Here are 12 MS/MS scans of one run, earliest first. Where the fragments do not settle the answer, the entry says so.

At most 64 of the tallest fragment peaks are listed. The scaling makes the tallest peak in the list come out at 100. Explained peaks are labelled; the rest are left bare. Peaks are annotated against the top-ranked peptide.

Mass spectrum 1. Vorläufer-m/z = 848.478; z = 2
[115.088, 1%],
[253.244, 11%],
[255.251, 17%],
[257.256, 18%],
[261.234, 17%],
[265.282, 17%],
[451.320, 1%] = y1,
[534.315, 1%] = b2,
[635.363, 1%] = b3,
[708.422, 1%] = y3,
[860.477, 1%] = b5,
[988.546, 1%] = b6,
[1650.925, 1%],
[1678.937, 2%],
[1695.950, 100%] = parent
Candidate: [TMTpro]-QTTPQQQEK[TMTpro]
Certainty: 0.90
Modifications: a TMTpro tag on the N-terminus and a TMTpro tag on K9
Formula: C60[13C]14H124N16[15N]4O24
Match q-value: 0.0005

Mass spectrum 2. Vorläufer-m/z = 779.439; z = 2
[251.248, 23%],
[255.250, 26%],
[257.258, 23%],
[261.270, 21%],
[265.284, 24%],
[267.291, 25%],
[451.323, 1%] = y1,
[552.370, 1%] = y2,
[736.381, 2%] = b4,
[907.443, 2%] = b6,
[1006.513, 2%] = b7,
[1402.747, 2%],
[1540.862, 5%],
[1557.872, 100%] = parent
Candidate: [TMTpro]-SESQGNVTK[TMTpro]
Certainty: 0.90
Modifications: a TMTpro tag on the N-terminus and a TMTpro tag on K9
Formula: C53[13C]14H114N14[15N]4O23
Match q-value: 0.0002

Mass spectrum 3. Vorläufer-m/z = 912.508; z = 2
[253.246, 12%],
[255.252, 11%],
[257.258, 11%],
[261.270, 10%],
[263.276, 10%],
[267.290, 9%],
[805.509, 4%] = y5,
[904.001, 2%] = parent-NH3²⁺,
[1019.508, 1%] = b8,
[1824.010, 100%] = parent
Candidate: [TMTpro]-AESGGGQQPSAVK[TMTpro]
Certainty: 0.60

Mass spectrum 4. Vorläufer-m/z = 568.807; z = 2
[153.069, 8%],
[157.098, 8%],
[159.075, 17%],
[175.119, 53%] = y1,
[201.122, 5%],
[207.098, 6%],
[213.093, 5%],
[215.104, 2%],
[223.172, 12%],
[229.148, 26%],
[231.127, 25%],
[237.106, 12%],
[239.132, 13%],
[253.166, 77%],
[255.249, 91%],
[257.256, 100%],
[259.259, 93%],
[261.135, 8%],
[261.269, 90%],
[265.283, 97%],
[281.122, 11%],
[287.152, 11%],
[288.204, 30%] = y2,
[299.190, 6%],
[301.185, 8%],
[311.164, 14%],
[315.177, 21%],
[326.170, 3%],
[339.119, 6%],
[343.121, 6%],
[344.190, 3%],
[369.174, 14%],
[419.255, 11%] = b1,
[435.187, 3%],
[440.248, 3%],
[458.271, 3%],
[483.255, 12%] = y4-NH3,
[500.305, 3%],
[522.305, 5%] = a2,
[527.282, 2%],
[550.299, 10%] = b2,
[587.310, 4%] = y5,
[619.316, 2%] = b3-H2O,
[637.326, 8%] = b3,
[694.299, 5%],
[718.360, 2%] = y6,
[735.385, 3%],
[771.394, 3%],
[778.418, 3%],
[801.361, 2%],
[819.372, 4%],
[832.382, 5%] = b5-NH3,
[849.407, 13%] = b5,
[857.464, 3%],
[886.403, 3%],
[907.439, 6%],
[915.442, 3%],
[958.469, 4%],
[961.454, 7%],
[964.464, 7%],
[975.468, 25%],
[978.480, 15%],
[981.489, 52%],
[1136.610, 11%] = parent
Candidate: [TMTpro]-NMSPDLR
Certainty: 0.90
Modifications: a TMTpro tag on the N-terminus
Formula: C41[13C]7H82N12[15N]2O15S
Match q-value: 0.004

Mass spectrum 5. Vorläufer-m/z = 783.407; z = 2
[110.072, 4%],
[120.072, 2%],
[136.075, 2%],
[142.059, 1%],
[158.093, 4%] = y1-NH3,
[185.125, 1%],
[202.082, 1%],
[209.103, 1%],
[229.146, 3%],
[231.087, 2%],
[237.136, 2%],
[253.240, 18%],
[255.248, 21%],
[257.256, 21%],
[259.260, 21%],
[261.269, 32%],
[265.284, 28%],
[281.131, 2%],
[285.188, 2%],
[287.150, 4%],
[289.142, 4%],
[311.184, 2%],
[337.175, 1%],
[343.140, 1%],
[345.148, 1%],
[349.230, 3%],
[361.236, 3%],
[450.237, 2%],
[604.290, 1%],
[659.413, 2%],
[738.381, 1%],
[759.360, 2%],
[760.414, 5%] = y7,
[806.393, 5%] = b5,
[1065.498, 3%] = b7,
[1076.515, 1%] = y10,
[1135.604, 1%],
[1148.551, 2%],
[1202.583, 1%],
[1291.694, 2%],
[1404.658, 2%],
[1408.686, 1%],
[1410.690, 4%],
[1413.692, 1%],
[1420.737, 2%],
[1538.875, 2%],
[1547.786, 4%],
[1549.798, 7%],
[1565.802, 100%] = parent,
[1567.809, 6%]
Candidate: [TMTpro]-NANSDVC[Carbamidomethyl]AAALR
Certainty: 0.90
Modifications: a TMTpro tag on the N-terminus and carbamidomethylation on C7
Formula: C57[13C]7H109N19[15N]2O22S
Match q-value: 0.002

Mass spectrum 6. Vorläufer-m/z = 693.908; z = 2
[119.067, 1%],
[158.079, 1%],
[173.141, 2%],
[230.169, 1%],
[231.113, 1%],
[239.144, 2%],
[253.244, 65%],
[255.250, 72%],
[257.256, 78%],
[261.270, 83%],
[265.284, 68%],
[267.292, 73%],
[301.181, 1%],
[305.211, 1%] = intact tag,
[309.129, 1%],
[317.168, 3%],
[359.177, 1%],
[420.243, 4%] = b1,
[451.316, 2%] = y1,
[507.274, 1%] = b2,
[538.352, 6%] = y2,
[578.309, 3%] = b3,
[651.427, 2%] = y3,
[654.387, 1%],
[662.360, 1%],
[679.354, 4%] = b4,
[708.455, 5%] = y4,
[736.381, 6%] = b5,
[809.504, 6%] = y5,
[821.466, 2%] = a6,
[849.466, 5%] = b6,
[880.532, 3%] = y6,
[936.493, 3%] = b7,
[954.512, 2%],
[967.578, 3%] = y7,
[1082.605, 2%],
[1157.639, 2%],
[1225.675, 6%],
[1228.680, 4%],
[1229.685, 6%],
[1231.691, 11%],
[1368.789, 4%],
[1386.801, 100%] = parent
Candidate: [TMTpro]-DSATGLSK[TMTpro]
Certainty: 0.90
Modifications: a TMTpro tag on the N-terminus and a TMTpro tag on K8
Formula: C47[13C]14H105N11[15N]4O20
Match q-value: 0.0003

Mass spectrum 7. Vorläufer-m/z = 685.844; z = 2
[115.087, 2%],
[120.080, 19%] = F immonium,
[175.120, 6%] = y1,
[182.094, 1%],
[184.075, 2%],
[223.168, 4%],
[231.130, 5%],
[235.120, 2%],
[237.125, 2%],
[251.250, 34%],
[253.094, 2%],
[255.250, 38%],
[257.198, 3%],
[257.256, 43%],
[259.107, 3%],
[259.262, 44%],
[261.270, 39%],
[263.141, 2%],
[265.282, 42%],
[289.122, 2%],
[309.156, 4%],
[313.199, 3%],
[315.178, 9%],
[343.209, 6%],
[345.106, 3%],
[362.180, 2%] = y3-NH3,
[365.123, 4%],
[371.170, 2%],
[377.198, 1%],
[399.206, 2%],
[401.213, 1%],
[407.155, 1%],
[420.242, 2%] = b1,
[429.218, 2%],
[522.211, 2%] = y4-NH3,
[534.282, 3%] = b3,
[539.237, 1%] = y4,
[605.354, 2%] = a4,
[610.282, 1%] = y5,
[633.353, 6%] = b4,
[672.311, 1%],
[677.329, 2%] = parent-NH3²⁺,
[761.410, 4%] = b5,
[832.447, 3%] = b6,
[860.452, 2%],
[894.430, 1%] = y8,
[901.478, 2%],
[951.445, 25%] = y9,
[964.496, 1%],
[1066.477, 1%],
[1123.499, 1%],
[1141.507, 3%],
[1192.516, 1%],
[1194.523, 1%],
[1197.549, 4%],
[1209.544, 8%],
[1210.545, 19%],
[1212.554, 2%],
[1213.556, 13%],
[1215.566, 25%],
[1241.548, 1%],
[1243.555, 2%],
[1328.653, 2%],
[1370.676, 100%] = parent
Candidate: [TMTpro]-DGGVQAC[Carbamidomethyl]FGR
Certainty: 0.90
Modifications: a TMTpro tag on the N-terminus and carbamidomethylation on C7
Formula: C51[13C]7H92N16[15N]2O18S
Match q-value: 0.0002

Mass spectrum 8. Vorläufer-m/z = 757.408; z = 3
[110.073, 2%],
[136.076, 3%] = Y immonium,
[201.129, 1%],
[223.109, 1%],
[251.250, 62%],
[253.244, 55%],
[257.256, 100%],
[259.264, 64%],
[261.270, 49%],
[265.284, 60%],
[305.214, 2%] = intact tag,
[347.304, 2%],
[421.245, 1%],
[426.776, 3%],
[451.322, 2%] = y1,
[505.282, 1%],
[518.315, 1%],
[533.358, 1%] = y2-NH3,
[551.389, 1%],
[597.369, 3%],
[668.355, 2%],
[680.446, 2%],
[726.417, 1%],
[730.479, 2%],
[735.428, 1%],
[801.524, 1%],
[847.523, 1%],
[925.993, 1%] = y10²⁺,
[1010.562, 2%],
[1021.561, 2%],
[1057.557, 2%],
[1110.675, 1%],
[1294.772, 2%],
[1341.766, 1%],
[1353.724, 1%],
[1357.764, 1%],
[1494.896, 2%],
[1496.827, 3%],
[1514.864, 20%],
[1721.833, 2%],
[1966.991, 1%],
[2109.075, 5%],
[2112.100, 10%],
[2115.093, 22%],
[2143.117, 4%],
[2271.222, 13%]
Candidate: [TMTpro]-DAYC[Carbamidomethyl]SEEK[TMTpro]EVK[TMTpro]
Certainty: 0.60

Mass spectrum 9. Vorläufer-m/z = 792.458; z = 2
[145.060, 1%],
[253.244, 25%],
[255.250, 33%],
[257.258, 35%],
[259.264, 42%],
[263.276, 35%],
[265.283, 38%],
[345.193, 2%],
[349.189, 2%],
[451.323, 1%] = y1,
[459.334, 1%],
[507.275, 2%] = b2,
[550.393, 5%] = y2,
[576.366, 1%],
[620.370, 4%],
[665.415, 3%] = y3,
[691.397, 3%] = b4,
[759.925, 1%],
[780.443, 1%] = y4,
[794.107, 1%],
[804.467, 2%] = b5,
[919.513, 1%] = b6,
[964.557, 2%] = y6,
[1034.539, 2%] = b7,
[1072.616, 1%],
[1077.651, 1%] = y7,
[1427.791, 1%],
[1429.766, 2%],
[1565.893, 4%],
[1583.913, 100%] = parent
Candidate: [TMTpro]-SDIAIDDVK[TMTpro]
Certainty: 0.90
Modifications: a TMTpro tag on the N-terminus and a TMTpro tag on K9
Formula: C57[13C]14H120N12[15N]4O23
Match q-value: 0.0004

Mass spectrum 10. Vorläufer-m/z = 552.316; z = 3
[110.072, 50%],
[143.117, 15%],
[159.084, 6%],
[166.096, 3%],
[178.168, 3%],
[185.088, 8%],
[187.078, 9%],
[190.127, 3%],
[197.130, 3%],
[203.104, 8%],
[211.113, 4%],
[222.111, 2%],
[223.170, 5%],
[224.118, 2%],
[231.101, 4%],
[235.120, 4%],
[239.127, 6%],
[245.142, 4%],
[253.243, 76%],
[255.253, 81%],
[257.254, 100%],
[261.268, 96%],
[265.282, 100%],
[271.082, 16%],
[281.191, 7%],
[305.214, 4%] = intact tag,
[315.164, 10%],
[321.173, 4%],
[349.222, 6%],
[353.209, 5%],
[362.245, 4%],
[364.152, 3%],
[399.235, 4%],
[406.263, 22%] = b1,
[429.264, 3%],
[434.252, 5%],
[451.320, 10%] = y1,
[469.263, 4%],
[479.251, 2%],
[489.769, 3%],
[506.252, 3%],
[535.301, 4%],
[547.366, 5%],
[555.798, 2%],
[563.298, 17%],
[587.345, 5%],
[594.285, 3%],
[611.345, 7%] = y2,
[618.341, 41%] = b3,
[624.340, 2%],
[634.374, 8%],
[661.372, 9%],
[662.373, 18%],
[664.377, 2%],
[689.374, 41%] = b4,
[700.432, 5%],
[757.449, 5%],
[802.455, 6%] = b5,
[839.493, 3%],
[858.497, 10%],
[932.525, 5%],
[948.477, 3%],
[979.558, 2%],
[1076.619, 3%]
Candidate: [TMTpro]-TPDAIELC[Carbamidomethyl]K[TMTpro]
Certainty: 0.85
Modifications: a TMTpro tag on the N-terminus, carbamidomethylation on C8 and a TMTpro tag on K9
Formula: C60[13C]14H125N13[15N]4O22S
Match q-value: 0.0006

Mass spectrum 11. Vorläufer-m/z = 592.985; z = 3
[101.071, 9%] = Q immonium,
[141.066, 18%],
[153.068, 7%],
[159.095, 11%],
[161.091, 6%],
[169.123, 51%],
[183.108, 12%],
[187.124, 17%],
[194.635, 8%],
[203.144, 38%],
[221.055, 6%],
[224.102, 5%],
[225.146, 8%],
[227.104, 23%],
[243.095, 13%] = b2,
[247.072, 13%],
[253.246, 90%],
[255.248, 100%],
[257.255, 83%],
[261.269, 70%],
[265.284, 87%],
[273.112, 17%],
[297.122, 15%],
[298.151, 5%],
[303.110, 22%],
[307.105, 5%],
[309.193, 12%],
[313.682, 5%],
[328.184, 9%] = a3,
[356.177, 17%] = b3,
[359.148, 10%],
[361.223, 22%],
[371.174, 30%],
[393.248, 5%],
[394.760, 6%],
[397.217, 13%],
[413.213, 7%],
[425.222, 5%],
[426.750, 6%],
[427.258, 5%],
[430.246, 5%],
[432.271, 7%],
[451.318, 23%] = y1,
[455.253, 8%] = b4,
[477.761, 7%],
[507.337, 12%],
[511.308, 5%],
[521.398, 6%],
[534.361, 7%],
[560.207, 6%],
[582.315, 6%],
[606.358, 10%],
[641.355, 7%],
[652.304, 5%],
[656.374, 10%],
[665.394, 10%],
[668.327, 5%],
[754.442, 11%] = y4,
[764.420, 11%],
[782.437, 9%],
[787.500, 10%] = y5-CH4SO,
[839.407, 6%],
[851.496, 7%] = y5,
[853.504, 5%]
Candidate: [Acetyl]-AELVQGQSAPVGM[Oxidation]K[TMTpro]
Certainty: 0.90
Modifications: acetylation on the N-terminus, oxidation on M13 and a TMTpro tag on K14
Formula: C70[13C]7H130N18[15N]2O25S
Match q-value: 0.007

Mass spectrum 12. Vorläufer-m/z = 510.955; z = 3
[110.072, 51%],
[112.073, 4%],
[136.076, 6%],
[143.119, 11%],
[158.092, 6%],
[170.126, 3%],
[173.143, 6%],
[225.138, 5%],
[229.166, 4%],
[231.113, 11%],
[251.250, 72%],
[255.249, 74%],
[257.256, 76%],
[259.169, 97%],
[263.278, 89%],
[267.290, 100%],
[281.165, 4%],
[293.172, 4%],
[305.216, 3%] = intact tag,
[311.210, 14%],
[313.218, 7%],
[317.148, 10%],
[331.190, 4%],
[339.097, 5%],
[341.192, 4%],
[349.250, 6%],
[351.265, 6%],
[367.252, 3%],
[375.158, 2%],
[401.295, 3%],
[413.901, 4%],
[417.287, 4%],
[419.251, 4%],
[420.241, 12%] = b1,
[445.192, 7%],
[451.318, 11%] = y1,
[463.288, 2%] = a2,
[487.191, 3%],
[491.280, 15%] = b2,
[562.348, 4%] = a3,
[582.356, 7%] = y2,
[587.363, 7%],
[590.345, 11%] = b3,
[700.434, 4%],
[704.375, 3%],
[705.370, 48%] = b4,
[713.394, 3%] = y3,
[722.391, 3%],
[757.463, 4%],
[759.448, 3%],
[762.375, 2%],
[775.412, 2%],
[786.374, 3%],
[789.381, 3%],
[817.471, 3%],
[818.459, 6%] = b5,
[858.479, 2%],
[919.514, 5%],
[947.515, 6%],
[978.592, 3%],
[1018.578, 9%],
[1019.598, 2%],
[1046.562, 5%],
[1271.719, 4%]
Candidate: [TMTpro]-DAVDLMMK[TMTpro]
Certainty: 0.90
Modifications: a TMTpro tag on the N-terminus and a TMTpro tag on K8
Formula: C54[13C]14H117N11[15N]4O19S2
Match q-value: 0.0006

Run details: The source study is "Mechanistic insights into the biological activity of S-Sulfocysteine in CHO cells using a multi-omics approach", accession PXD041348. The sample was sourced from Cricetulus griseus. Recorded for this sample: run type: fraction series; strain: CHO-K1 GS; material: cells; extract: tryptic peptides, high pH reversed-phase fraction; fraction: fraction 2. The protease used was trypsin. The instrument in this experiment was timsTOF Pro.